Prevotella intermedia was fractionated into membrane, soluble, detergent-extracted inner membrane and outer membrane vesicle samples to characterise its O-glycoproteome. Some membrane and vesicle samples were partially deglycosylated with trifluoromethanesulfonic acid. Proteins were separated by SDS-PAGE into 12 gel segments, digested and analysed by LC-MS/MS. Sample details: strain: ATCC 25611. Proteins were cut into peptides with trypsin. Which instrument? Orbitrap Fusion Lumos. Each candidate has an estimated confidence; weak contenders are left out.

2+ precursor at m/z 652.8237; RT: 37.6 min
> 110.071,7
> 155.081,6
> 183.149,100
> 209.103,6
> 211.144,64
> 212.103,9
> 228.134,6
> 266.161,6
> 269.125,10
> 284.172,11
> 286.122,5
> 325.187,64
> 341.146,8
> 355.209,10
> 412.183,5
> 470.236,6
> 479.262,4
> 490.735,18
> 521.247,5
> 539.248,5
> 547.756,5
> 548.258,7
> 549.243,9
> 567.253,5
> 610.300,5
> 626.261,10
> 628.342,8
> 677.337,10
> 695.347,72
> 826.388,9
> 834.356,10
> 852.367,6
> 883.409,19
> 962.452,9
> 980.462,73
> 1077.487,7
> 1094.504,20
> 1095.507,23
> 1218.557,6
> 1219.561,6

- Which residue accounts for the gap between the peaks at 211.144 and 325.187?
  With a residue mass of 114.043, asparagine (N) matches the gap of 114.043.

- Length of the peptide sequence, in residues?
  The peptide is 12 residues long.

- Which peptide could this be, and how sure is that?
  - PINPGMPQDAHK - 0.99

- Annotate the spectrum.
  110.071 = H immonium, 155.081 = internal PG, 183.149 = a2, 209.103 = internal AH, 211.144 = b2, 212.103 = internal NP, 228.134 = internal IN, 266.161 = y2-H2O, 269.125 = internal NPG, 284.172 = y2, 286.122 = internal PGM, 325.187 = b3, 341.146 = internal PQD, 355.209 = y3, 412.183 = internal PQDA, 470.236 = y4, 479.262 = b5, 490.735 = y9^2, 539.248 = y10-NH3^2, 547.756 = y10^2, 549.243 = internal PQDAH, 610.300 = b6, 626.261 = internal PGMPQD, 677.337 = y6-H2O, 695.347 = y6, 826.388 = y7, 883.409 = y8, 962.452 = y9-H2O, 980.462 = y9, 1077.487 = y10-NH3, 1094.504 = y10, 1095.507 = y10+i

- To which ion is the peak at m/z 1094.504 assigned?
  What appears at m/z 1094.504 is y10, namely the last 10 residues (NPGMPQDAHK), charge 1+.

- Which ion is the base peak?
  The peak at m/z 183.149 belongs to a2, i.e. the first 2 residues (PI), charge 1+, minus CO.

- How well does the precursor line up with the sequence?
  Expected m/z 652.8244; deviation -1.1 ppm.